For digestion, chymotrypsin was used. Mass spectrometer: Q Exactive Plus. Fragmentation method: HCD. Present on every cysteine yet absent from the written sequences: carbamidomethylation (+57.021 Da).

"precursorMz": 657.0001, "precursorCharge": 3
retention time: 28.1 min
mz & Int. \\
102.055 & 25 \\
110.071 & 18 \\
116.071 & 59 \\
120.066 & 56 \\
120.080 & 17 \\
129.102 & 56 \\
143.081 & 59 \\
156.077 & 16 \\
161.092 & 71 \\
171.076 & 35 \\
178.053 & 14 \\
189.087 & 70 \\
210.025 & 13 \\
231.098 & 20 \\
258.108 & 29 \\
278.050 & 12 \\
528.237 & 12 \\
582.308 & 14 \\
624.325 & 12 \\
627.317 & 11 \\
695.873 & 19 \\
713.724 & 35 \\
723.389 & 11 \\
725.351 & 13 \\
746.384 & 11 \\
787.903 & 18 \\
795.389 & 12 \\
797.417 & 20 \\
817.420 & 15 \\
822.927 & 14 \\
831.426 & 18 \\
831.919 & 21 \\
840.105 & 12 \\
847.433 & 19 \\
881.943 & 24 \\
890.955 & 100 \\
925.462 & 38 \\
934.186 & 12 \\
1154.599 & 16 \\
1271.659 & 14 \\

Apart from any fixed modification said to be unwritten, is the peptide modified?
Negative.

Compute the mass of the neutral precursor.
1967.978 Da [(m/z − 1.00728) × 3].

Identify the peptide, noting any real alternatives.
STSTTTHVTKTVKGGFSET, 99%

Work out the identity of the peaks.
102.055 = y1-H2O | 110.071 = imm. H | 120.066 = y1 | 120.080 = imm. F | 161.092 = a2 | 171.076 = b2-H2O | 189.087 = b2 | 231.098 = y2-H2O | 258.108 = b3-H2O | 695.873 = y13²⁺ | 725.351 = y7 | 746.384 = y14²⁺ | 787.903 = y15-H2O²⁺ | 817.420 = b16²⁺ | 847.433 = y16²⁺ | 881.943 = y17-H2O²⁺ | 890.955 = y17²⁺ | 925.462 = y9 | 1154.599 = y11

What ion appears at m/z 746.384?
m/z 746.384 is identified as y14²⁺, representing the last 14 residues (THVTKTVKGGFSET), charge 2+.

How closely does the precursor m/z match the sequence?
The calculated m/z is 657.0006, so the error is -0.8 ppm.

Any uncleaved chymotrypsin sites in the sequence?
Count: 1. Location: after F16.